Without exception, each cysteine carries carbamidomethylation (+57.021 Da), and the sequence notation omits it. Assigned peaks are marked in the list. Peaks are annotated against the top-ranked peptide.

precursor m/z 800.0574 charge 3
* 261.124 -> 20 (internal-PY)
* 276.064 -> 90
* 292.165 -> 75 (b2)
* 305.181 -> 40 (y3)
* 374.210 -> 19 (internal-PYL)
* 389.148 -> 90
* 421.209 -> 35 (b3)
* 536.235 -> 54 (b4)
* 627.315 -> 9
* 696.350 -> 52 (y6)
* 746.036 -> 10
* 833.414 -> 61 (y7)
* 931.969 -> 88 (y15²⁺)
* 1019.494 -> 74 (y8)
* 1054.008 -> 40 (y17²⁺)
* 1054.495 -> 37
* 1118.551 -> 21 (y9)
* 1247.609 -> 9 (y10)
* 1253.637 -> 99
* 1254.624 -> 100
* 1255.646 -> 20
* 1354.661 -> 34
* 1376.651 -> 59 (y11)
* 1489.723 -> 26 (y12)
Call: YKEDPYLIEEVWHYIDSAK
Estimated confidence: secure, 99%
Mods: none | Precursor error: -1.0 ppm | Matched intensity: 58% | Backbone bonds with an ion: 11 of 18 | Protein match: DUF4325 domain-containing protein (PP_5550, A0A140FWA3) | Neutral mass: 2397.150 Da

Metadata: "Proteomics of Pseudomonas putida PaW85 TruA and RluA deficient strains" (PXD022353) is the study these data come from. Species of origin: Pseudomonas putida KT2440. Enzymatic digestion was performed using trypsin. Note that the instrument was LTQ Orbitrap XL.